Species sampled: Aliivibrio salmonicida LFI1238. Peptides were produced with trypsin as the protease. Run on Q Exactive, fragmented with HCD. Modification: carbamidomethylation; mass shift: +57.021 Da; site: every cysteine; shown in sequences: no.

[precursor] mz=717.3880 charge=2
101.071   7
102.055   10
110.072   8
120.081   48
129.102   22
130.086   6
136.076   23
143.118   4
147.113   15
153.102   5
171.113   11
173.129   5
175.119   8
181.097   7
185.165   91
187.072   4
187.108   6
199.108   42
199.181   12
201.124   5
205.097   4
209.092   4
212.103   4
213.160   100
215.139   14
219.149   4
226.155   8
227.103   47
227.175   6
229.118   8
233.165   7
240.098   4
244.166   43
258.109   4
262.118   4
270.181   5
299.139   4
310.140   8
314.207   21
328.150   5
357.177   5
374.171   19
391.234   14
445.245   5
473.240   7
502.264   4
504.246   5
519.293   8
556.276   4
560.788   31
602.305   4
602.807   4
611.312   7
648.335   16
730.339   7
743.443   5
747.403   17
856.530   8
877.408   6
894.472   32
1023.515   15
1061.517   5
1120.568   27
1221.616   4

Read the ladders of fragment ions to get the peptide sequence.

For the precursor at m/z 717.3880 in charge state 2+, the neutral mass is 1432.761 Da.

The y series goes from the C-terminus, and its starting value is water plus a proton (19.018):
y1 147.113: +128.095 = K
y2 244.166: +97.053 = P
y3 391.234: +147.068 = F
y4 519.293: +128.059 = Q
y5 648.335: +129.042 = E
y6 747.403: +99.068 = V
y7 894.472: +147.069 = F
y8 1023.515: +129.043 = E
y9 1120.568: +97.053 = P
y10 1221.616: +101.048 = T
Difference between MH+ and the last y ion: 212.15 = possibly L/I + V

b ladder, starting at 1.007 for a proton, read from the N-terminus:
b2 213.160: +212.153 = possibly L/I + V
b3 314.207: +101.047 = T

Together the steps give <212.153>TPEFVEQFPK, with each open stretch written as its mass.

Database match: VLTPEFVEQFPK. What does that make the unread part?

212.153 Da is VL, whose residues add up to 212.152.
Whole peptide: calculated 1432.760 Da, measured 1432.761.

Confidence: confident, 99%
Fragment annotation: 147.113 = y1, 244.166 = y2, 391.234 = y3, 519.293 = y4, 648.335 = y5, 747.403 = y6, 894.472 = y7, 1023.515 = y8, 1120.568 = y9, 560.788 = y9^2, 1221.616 = y10, 611.312 = y10^2, 213.160 = b2, 314.207 = b3, 129.102 = y1-18, 130.086 = y1-17, 226.155 = y2-18, 502.264 = y4-17, 602.305 = y10-18^2, 185.165 = a2, 171.113 = int TP-28, 181.097 = int TP-18, 199.108 = int TP, 201.124 = int VE-28, 209.092 = int PE-18, 215.139 = int LT, 227.103 = int PE, 229.118 = int VE, 240.098 = int EQ-18, 258.109 = int EQ, 310.140 = int TPE-18, 328.150 = int TPE, 357.177 = int VEQ, 374.171 = int PEF, 473.240 = int PEFV, 504.246 = int FVEQ, 730.339 = int PEFVEQ, 101.071 = immonium Q, 102.055 = immonium E, 120.081 = immonium F, 602.807 = y10-18^2+i